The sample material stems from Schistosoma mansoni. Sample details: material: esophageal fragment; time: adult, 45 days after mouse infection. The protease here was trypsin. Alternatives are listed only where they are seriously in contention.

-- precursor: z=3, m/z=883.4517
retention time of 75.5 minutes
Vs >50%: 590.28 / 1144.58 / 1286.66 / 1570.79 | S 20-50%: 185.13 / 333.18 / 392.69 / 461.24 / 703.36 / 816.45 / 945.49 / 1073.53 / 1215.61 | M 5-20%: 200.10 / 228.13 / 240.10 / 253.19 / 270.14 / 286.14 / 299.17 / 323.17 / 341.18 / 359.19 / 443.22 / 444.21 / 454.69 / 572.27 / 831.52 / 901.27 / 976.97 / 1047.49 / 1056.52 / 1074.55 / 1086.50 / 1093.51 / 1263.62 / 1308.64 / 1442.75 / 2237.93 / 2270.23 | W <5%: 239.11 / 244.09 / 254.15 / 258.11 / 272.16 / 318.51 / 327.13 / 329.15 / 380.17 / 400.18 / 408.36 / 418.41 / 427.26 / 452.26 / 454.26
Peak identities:
333.18 y3 +GEK
461.24 y4 +Q
590.28 y5 +E
703.36 y6 +I
816.45 y7 +L
945.49 y8 +E
1073.53 y9 +Q
1144.58 y10 +A
1215.61 y11 +A
1286.66 y12 +A
1442.75 y14 +GV
185.13 b2 +AL
272.16 b3 +S
359.19 b4 +S
1093.51 b10
1263.62 b12 +IG
443.22 y4-H2O
444.21 y4-NH3
572.27 y5-H2O
1056.52 y9-NH3
254.15 b3-H2O
341.18 b4-H2O
454.26 b5-H2O
200.10 int(AQ)
228.13 int(GVA)
240.10 int(EQ-H2O)
258.11 int(EQ)
299.17 int(QIG)
329.15 int(AQE)
400.18 int(AAQE)
Sequence: ALSSIYNSEQIGVAAAQELIEQGEK (secure)
Elemental formula: C114H186N30O42
Calculated mass: 2647.3341 Da
Precursor mass error: -0.3 ppm
Explained intensity: 66%
Backbone bonds with an ion: 16 of 24
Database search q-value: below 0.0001
Observed mass: 2647.333 Da
Residues the ladder does not order: A1-L2, I5-Q10, G23-K25